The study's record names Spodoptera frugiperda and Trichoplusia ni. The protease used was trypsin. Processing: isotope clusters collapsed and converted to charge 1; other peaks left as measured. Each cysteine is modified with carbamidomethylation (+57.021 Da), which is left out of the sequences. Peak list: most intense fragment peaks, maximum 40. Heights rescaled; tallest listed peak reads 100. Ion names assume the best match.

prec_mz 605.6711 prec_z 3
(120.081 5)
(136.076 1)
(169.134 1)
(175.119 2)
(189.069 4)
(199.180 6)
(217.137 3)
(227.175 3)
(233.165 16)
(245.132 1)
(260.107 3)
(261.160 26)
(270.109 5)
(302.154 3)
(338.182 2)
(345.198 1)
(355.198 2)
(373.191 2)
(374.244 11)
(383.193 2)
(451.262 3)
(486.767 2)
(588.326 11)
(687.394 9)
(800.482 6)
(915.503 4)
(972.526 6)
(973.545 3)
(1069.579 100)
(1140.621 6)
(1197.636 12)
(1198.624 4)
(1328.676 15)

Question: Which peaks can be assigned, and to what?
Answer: y1 +R (175.119) | y2 +Y (338.182) | y3 +L (451.262) | y4 +H (588.326) | y5 +V (687.394) | y6 +I (800.482) | y7 +D (915.503) | y8 +G (972.526) | y8²⁺ (486.767) | y9 +P (1069.579) | y10 +A (1140.621) | y11 +G (1197.636) | y12 +M (1328.676) | b2 +LF (261.160) | b3 +L (374.244) | a2 (233.165) | internal MG (189.069) | internal LI-CO (199.180) | internal IM-CO (217.137) | internal LI (227.175) | internal IM (245.132) | internal MGA (260.107) | internal PGD (270.109) | internal IMG (302.154) | internal IMGA (373.191) | internal PGDI (383.193) | imm. F (120.081) | imm. Y (136.076)

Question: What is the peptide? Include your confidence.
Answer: LFLIMGAPGDIVHLYR
Est. probability: 99%
Close rivals: nothing close